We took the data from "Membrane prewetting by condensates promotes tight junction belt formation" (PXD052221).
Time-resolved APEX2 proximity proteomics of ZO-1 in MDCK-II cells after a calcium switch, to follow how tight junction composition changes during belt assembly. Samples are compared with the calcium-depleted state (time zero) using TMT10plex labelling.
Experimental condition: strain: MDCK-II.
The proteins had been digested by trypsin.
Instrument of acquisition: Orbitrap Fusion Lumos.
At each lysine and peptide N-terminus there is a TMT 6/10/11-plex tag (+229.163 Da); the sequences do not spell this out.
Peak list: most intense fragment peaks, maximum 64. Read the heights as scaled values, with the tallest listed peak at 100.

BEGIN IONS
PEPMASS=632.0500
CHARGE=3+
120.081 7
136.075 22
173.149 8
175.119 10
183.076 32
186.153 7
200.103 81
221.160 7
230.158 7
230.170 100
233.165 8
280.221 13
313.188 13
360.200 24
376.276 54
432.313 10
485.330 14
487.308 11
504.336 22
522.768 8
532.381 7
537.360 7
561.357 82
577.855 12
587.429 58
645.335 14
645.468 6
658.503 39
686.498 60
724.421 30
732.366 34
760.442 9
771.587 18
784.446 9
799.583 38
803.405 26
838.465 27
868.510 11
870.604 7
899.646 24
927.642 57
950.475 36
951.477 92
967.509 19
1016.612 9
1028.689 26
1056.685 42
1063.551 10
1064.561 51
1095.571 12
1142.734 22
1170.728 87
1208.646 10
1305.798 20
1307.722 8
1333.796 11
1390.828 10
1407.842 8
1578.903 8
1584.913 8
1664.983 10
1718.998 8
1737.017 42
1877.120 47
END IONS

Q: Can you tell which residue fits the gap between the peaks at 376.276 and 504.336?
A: The residue mass of glutamine (Q) is 128.059, which matches the gap of 128.060.

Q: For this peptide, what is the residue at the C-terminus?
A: K, lysine.

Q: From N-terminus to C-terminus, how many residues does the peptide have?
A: Length: 10 residues.

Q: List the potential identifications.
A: {"KVLQENYGQK": "99%"}

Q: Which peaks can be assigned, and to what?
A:
136.075 immonium Y
230.170 intact tag
376.276 y1
487.308 y2-NH3
504.336 y2
561.357 y3
587.429 b1
658.503 a2
686.498 b2
724.421 y4
771.587 a3
799.583 b3
838.465 y5
899.646 a4
927.642 b4
950.475 y6-NH3
967.509 y6
1028.689 a5
1056.685 b5
1095.571 y7
1142.734 a6
1170.728 b6
1208.646 y8
1305.798 a7
1307.722 y9
1333.796 b7

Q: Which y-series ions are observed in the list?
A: y1, y2, y3, y4, y5, y6, y7, y8 and y9.

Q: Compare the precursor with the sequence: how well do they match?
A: Against the calculated m/z of 632.0504, the error is -0.6 ppm.

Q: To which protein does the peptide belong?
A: Farnesyl pyrophosphate synthase (FDPS, A0A8C0PL88), residues 351 to 360.